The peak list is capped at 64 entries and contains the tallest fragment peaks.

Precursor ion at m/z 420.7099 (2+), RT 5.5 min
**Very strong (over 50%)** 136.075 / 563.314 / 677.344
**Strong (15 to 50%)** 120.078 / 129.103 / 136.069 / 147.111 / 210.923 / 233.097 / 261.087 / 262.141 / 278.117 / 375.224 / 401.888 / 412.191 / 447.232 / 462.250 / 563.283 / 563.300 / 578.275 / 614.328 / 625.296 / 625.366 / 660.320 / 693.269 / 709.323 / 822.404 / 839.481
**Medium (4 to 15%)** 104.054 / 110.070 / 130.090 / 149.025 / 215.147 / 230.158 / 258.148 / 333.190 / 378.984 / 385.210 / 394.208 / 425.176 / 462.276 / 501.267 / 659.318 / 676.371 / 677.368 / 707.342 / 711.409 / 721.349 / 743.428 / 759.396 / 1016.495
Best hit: YNTSLDK
Match confidence: confident, 99%
Modified residues: none | Monoisotopic mass: 839.4025 Da | Matched intensity: 39% | Cleavages seen: 6 of 6 | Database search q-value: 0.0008
Ion assignments:
136.075 imm. Y
677.344 y6
278.117 b2
660.320 y6-NH3
262.141 y2
375.224 y3
412.191 prec-NH3++
129.103 y1-H2O
462.250 y4
261.087 b2-NH3
147.111 y1
563.300 y5

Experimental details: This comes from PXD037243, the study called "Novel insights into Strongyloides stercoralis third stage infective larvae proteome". The sample was prepared from Strongyloides stercoralis. 10,000 iL3 lysed in RapiGest/TEAB with sonication; reduced (TCEP), alkylated (iodoacetamide), trypsin-digested, C18 cleanup. Micro-LC (Halo C18) and nano-LC (PepMap C18) with TripleTOF 5600+ DDA; searched with ProteinPilot/Mascot against S. stercoralis UniProt. The sample: material: infective third-stage larvae (iL3); time: 3 days agar plate culture; extract: RapiGest SF in TEAB lysate, tryptic digest. Proteins were subjected to digestion with trypsin. The instrument was TripleTOF 5600.